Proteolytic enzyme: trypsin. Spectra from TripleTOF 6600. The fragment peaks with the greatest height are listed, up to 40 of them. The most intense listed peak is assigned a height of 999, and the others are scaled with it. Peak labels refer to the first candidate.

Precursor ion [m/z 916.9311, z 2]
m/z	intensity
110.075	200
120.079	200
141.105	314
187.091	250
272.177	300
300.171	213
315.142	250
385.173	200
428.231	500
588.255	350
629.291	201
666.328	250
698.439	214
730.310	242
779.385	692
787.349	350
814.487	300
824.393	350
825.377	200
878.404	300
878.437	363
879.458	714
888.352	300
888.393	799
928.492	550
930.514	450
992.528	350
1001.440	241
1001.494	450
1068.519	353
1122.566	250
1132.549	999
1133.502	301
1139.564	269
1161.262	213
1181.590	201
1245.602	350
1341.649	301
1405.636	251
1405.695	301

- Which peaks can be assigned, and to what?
  787.349: y6
888.393: y7
1001.494: y8
1245.602: y10
1405.636: y11
300.171: b2
428.231: b3
588.255: b4
666.328: y5-CH4SO
824.393: y7-CH4SO
1068.519: y9-CH4SO
1181.590: y10-CH4SO
1341.649: y11-CH4SO
272.177: a2

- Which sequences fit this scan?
  1. LWQC(cam)IMLTGSYWM(ox)K - 99%

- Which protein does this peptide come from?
  EF hand (X801_02607, A0A1S8X4V2), residues 155 to 168.

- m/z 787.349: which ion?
  m/z 787.349 is identified as y6, representing the last 6 residues (GSYWMK), charge 1+.

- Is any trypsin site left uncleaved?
  There are none.